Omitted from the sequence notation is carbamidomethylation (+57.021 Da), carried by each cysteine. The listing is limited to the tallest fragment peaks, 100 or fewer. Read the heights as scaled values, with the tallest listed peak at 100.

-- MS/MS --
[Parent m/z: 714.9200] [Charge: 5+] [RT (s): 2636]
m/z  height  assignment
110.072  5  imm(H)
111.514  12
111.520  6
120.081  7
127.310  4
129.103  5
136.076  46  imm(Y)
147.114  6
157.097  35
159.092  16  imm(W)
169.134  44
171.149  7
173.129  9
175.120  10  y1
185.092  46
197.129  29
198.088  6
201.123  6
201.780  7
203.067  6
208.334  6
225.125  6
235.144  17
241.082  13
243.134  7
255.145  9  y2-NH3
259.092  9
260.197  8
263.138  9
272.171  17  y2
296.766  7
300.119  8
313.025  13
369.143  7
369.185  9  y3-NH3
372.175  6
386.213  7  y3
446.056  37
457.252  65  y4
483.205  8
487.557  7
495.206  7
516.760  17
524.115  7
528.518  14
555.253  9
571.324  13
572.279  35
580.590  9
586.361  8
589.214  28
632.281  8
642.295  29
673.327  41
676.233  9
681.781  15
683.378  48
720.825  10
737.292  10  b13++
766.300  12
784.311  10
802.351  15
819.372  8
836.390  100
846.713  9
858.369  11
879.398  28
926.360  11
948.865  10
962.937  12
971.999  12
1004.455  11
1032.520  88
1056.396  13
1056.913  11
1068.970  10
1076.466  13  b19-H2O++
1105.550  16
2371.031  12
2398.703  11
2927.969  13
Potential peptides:
* [Acetyl]-SPSDSDSQEPTYHNVPAWEELQPVYTNANPR (0.60)
* something unlisted (0.40)

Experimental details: Sample source (organism): Homo sapiens. Proteins were cut into peptides with trypsin. Fragmentation used: HCD.